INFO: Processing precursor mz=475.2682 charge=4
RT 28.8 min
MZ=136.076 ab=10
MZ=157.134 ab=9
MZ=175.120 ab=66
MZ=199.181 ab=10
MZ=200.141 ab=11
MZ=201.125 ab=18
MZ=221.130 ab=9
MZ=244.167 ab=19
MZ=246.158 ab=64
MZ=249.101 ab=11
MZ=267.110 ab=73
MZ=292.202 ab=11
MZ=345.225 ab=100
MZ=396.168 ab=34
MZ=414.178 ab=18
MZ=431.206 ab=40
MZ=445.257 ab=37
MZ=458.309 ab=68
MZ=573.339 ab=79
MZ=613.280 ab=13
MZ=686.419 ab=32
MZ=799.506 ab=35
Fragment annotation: y1 at 175.120; y2 at 246.158; b2-H2O at 249.101; b2 at 267.110; y3 at 345.225; b3-H2O at 396.168; b3 at 414.178; y4 at 458.309; y5 at 573.339; b5 at 613.280; y6 at 686.419; y7 at 799.506
Leading candidate: HEFQAETKKLLDIVAR 99%
PTMs: none
Formula: C85H140N24O25
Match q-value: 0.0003
Protein's organism: Homo sapiens
Observed mass: 1897.044 Da

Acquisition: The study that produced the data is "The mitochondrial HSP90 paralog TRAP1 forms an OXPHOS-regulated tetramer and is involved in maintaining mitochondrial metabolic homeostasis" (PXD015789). The sample was taken from Homo sapiens. Protease for the digest: trypsin. Peptides were fragmented with HCD and the spectra were recorded on Q Exactive.